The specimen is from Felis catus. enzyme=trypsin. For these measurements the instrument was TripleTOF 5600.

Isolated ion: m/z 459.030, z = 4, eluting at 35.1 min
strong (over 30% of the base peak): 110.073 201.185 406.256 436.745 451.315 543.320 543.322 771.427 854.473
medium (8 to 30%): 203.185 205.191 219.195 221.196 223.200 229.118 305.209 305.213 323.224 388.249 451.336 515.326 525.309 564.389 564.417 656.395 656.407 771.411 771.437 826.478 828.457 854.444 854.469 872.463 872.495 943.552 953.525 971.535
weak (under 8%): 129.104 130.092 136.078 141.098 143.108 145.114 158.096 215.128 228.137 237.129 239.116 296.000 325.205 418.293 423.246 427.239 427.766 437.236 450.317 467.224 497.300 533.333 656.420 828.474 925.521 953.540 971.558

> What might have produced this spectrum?
(+304.21)-THIDTVINALK(+304.21)
How sure: 99%

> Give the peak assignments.
ion	m/z
Imm-H	110.073
cleaved tag	305.213
b1+	406.256
b5++	436.745
y1+	451.315
internal HIDT	467.224
a2+	515.326
b2-H2O+	525.309
b2+	543.320
y2+	564.389
b3+	656.407
b4+	771.427
b5-H2O+	854.469
b5+	872.463
a6+	943.552
b6-H2O+	953.540
b6+	971.535

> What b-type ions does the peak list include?
b1, b2, b3, b4, b5 and b6.

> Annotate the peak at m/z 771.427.
Peak m/z 771.427 -> b4+: the first 4 residues (THID), charge 1+.

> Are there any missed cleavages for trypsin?
Missed sites: 0.

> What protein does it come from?
AP-2 complex subunit alpha (AP2A1, A0ABI7ZEH1), residues 368 to 378.